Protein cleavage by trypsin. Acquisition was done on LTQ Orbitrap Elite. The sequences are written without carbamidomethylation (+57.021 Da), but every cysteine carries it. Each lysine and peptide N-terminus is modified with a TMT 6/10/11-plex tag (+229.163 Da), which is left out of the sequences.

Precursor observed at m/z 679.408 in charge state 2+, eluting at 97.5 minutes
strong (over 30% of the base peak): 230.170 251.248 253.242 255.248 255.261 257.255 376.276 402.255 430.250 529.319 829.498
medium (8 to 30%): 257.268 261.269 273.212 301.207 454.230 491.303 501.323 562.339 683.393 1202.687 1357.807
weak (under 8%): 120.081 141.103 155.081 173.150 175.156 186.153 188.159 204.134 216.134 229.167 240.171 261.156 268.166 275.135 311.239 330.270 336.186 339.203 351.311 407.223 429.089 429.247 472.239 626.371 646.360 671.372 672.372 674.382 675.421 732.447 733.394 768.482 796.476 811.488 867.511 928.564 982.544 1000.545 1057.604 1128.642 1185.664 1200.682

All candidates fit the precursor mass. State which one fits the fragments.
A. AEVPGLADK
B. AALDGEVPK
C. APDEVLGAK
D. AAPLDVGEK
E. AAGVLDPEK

A
b and y ion matches: 16 for A, 4 for B, 4 for C, 6 for D and 4 for E.

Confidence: almost certain
Peak annotations: 376.276 = y1, 491.303 = y2, 562.339 = y3, 675.421 = y4, 732.447 = y5, 829.498 = y6, 928.564 = y7, 1057.604 = y8, 301.207 = b1, 430.250 = b2, 529.319 = b3, 626.371 = b4, 683.393 = b5, 796.476 = b6, 867.511 = b7, 982.544 = b8, 811.488 = y6-H2O, 273.212 = a1, 402.255 = a2, 501.323 = a3, 768.482 = a6, 1357.807 = prec, 155.081 = int. PG, 268.166 = int. PGL, 339.203 = int. PGLA, 454.230 = int. PGLAD, 230.170 = cleaved tag